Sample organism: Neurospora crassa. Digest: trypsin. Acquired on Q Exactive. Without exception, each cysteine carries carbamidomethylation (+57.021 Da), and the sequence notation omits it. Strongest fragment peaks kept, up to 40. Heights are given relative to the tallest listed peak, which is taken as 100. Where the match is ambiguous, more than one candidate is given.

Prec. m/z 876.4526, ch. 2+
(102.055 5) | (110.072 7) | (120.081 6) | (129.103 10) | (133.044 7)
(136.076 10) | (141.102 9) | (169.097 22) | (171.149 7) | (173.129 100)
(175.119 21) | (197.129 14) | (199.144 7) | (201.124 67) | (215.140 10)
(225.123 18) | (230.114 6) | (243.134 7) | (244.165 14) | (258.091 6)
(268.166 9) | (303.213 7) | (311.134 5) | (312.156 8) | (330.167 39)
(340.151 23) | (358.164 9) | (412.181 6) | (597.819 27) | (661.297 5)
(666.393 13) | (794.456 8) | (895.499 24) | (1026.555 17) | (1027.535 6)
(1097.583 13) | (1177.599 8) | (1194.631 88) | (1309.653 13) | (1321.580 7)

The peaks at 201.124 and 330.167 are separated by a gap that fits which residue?
gap=129.043; residue=glutamate (E); residue mass=129.043

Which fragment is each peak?
175.12 y1, 303.21 y2, 666.39 y5, 794.46 y6, 895.50 y7, 1026.56 y8, 1097.58 y9, 1194.63 y10, 597.82 y10²⁺, 1309.65 y11, 201.12 b2, 330.17 b3, 1177.60 y10-NH3, 312.16 b3-H2O, 173.13 a2, 141.10 internal PA-CO, 169.10 internal PA, 215.14 internal IE-CO, 225.12 internal IE-H2O, 230.11 internal TQ, 243.13 internal IE, 340.15 internal ELD-H2O, 358.16 internal ELD, 102.06 Imm-E, 136.08 Imm-Y

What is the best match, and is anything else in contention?
1. SIELDPAMTQSYIKR [near certain]

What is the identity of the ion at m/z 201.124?
The annotation at m/z 201.124 is b2, which stands for the first 2 residues (SI), charge 1+.

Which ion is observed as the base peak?
m/z: 173.129 | Ion: a2 | Description: the first 2 residues (SI), charge 1+, minus CO